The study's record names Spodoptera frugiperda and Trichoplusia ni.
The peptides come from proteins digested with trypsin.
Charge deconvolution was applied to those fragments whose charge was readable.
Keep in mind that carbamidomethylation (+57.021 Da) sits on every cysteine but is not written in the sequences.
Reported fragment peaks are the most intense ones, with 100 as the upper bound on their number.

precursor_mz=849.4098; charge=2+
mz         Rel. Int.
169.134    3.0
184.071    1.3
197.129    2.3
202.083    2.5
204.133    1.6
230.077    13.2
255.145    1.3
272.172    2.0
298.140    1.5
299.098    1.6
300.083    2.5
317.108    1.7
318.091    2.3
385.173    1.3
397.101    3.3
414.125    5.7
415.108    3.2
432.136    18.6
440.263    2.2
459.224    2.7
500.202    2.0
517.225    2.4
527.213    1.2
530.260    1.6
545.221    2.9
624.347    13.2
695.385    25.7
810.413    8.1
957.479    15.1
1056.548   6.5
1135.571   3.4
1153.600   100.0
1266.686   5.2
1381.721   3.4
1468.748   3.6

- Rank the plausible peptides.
  1. NDSDLPVFDAPSPAPR: firm

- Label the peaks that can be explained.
  1153.600 → y11
695.385 → y7
432.136 → b4
957.479 → y9
230.077 → b2
624.347 → y6
810.413 → y8
1056.548 → y10
414.125 → b4-H2O
1266.686 → y12
1468.748 → y14
1381.721 → y13
415.108 → b4-NH3
169.134 → internal PV-CO
545.221 → b5
459.224 → internal PVFD
300.083 → b3-NH3
202.083 → a2
517.225 → a5
197.129 → internal PV
318.091 → internal DSD
440.263 → y4
272.172 → y2
317.108 → b3
299.098 → b3-H2O
530.260 → internal PVFDA
255.145 → y2-NH3
527.213 → b5-H2O

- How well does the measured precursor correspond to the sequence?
  -0.4 ppm, based on a calculated m/z of 849.4101.

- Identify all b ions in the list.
  b2, b3, b4 and b5.

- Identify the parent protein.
  Protein purity of essence (LOC113494523, A0A7E5VK81, Trichoplusia ni), residues 1512 to 1527.